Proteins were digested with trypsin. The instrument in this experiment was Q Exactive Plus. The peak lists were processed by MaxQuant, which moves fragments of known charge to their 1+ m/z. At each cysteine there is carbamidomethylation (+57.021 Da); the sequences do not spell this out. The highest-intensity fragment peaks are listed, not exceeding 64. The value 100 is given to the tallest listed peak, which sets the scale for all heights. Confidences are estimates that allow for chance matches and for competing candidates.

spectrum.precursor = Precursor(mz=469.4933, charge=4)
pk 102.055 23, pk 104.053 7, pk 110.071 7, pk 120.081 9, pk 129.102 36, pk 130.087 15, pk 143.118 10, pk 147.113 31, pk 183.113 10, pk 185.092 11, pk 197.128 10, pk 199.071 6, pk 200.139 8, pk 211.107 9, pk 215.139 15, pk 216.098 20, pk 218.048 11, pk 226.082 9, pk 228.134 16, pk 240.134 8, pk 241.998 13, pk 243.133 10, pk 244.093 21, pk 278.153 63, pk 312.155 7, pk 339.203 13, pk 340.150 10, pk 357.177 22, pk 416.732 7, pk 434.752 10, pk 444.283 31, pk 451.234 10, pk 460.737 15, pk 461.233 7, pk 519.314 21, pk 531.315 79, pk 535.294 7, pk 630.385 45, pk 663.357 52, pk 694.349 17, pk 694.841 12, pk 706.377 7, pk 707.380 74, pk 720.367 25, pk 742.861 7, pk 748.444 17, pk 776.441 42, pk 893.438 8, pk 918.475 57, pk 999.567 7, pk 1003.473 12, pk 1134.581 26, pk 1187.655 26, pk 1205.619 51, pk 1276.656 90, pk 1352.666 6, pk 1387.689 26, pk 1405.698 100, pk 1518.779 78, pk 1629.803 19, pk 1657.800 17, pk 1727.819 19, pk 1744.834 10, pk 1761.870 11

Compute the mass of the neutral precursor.
That works out to 1873.944 Da: (m/z − 1.00728) × 4.

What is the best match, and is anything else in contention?
INELEAALQKKDEDMK, 99%

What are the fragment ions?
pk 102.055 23 [Imm-E], pk 104.053 7 [Imm-M], pk 110.071 7 [?], pk 120.081 9 [?], pk 129.102 36 [y1-H2O+], pk 130.087 15 [y1-NH3+], pk 143.118 10 [?], pk 147.113 31 [y1+], pk 183.113 10 [?], pk 185.092 11 [?], pk 197.128 10 [?], pk 199.071 6 [?], pk 200.139 8 [a2+], pk 211.107 9 [b2-NH3+], pk 215.139 15 [internal-EL-CO], pk 216.098 20 [internal-NE-CO], pk 218.048 11 [?], pk 226.082 9 [internal-NE-H2O], pk 228.134 16 [b2+], pk 240.134 8 [?], pk 241.998 13 [?], pk 243.133 10 [internal-EL], pk 244.093 21 [internal-NE], pk 278.153 63 [y2+], pk 312.155 7 [?], pk 339.203 13 [?], pk 340.150 10 [b3-NH3+], pk 357.177 22 [b3+], pk 416.732 7 [?], pk 434.752 10 [?], pk 444.283 31 [?], pk 451.234 10 [?], pk 460.737 15 [?], pk 461.233 7 [?], pk 519.314 21 [?], pk 531.315 79 [?], pk 535.294 7 [?], pk 630.385 45 [?], pk 663.357 52 [?], pk 694.349 17 [y12-H2O++], pk 694.841 12 [y12-NH3++], pk 706.377 7 [?], pk 707.380 74 [?], pk 720.367 25 [?], pk 742.861 7 [?], pk 748.444 17 [?], pk 776.441 42 [?], pk 893.438 8 [y7+], pk 918.475 57 [?], pk 999.567 7 [?], pk 1003.473 12 [?], pk 1134.581 26 [y9+], pk 1187.655 26 [?], pk 1205.619 51 [y10+], pk 1276.656 90 [y11+], pk 1352.666 6 [?], pk 1387.689 26 [y12-H2O+], pk 1405.698 100 [y12+], pk 1518.779 78 [y13+], pk 1629.803 19 [y14-H2O+], pk 1657.800 17 [?], pk 1727.819 19 [?], pk 1744.834 10 [y15-NH3+], pk 1761.870 11 [y15+]

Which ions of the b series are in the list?
b2 and b3.

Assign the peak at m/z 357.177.
The ion b3+ accounts for m/z 357.177: the first 3 residues (INE), charge 1+.

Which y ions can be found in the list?
y1, y2, y7, y9, y10, y11, y12, y13 and y15.